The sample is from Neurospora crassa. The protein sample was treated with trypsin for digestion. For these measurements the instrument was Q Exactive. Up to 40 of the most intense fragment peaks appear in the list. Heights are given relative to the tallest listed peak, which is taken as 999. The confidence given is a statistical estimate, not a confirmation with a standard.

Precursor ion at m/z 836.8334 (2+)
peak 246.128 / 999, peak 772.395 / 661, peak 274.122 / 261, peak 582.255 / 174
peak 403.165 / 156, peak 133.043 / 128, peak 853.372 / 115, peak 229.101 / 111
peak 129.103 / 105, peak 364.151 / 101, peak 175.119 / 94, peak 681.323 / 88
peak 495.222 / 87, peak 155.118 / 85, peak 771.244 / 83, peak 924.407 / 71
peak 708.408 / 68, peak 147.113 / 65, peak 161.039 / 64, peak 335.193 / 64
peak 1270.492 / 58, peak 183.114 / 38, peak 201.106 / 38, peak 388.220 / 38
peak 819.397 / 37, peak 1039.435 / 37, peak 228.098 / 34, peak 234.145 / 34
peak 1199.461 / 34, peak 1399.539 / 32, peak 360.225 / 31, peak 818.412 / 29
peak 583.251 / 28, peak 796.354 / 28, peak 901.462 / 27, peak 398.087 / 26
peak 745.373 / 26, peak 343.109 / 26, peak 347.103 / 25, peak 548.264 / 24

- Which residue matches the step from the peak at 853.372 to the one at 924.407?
  The step is 71.035; alanine (A) has residue mass 71.037 and matches it.

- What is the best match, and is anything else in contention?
  C(cam)IEAC(cam)DAGDVSC(cam)TSK
How sure: 99%

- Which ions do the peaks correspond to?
  m/z 246.128: a2
m/z 274.122: b2
m/z 582.255: y5
m/z 403.165: b3
m/z 133.043: a1
m/z 853.372: y8
m/z 129.103: y1-H2O
m/z 681.323: y6
m/z 495.222: y4
m/z 924.407: y9
m/z 147.113: y1
m/z 335.193: y3
m/z 1270.492: y12
m/z 1039.435: y10
m/z 234.145: y2
m/z 1199.461: y11
m/z 1399.539: y13
m/z 796.354: y7
m/z 347.103: int. AC(cam)D

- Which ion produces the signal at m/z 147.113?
  m/z 147.113, ion y1, the last residue (K), charge 1+.

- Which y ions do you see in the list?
  y1, y2, y3, y4, y5, y6, y7, y8, y9, y10, y11, y12 and y13.